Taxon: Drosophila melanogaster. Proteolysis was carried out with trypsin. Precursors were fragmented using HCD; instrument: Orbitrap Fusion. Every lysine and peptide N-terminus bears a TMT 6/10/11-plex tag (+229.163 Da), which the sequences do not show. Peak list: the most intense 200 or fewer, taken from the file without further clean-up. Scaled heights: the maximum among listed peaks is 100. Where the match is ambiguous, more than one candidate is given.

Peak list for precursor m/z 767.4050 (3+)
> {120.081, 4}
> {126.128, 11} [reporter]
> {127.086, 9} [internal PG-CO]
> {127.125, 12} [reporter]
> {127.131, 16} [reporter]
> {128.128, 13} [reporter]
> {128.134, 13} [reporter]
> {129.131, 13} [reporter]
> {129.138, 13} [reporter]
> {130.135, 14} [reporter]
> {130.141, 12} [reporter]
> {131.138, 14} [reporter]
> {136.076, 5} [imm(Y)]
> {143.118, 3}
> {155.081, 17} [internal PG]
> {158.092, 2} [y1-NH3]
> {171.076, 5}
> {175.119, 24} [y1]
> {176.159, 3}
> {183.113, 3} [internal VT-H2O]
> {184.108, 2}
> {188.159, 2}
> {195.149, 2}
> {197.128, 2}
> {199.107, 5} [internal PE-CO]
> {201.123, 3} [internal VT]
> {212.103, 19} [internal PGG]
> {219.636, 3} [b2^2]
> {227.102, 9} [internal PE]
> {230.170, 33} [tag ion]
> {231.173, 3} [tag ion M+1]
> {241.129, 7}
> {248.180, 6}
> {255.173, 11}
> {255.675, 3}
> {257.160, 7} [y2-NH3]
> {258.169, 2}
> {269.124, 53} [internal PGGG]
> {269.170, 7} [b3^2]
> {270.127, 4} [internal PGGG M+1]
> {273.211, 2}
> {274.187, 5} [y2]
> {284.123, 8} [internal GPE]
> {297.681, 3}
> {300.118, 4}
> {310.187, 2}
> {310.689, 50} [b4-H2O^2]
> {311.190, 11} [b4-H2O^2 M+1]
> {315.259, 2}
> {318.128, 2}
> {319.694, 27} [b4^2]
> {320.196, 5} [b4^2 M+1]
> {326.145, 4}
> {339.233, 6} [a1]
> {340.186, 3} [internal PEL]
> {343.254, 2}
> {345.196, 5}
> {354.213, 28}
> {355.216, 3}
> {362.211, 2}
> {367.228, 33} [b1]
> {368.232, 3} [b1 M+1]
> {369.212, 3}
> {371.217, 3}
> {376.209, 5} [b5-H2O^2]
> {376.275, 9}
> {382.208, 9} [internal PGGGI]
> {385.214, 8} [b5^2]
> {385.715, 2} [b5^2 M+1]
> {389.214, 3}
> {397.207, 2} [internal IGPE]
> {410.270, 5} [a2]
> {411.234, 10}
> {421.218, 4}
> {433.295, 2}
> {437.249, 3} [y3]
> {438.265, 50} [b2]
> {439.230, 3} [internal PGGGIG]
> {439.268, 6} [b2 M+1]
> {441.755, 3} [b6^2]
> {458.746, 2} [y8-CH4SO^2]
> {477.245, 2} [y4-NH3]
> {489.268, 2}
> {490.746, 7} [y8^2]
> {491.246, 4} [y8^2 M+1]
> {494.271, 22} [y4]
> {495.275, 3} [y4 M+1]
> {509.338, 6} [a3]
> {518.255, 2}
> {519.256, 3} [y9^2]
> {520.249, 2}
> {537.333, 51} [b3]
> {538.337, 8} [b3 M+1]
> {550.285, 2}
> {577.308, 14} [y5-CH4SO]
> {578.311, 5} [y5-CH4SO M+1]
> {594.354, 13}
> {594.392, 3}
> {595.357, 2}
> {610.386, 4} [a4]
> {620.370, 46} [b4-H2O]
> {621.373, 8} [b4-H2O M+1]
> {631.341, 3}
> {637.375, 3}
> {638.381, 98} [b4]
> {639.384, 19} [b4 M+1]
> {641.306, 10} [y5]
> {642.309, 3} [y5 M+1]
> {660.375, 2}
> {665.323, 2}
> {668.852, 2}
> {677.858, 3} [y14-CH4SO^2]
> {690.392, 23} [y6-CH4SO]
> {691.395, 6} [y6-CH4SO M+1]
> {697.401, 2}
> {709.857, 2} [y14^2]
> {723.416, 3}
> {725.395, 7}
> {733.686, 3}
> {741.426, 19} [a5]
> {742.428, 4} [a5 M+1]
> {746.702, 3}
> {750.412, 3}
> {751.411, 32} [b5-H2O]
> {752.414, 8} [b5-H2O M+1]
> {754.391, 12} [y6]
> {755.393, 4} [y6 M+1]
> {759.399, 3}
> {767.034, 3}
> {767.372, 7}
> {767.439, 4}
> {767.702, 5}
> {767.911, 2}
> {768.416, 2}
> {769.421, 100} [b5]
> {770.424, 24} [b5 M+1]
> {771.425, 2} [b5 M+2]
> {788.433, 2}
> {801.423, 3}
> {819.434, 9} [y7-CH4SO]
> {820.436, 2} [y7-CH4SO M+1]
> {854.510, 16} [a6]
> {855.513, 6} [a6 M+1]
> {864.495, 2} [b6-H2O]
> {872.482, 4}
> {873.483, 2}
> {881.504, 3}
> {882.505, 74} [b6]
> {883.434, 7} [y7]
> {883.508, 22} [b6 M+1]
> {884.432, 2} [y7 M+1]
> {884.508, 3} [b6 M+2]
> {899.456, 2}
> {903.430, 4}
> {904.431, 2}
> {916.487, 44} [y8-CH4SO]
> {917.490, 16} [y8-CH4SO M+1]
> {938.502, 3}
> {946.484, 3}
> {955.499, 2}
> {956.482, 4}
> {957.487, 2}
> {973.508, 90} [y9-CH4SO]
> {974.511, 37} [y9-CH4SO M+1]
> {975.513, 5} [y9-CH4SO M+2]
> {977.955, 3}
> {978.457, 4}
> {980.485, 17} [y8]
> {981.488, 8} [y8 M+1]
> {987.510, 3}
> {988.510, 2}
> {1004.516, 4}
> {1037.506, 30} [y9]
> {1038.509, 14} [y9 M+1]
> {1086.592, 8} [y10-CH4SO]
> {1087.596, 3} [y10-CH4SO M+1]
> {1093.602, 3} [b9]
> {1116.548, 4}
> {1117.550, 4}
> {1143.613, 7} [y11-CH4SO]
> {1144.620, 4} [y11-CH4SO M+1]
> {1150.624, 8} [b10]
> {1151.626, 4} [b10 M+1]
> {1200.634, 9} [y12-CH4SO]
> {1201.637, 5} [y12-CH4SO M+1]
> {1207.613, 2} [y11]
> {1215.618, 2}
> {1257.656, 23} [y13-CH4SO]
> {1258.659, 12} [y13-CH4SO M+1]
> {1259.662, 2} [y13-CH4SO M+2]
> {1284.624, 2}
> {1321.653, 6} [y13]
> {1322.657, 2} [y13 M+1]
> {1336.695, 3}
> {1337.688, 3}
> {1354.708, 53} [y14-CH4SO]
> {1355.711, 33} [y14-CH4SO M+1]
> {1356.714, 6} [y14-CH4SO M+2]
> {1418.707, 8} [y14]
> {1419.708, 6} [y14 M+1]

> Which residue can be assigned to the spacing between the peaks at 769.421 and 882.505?
The peaks are 113.084 apart, matching leucine or isoleucine (L/I) with residue mass 113.084.

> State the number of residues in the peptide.
20 residues in total.

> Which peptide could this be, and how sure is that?
HAVTMLPGGGIGPELM(+15.99)GYVR
Reliability: secure
Next best: nothing close

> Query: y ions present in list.
y1, y2, y3, y4, y5, y6, y7, y8, y9, y11, y13 and y14.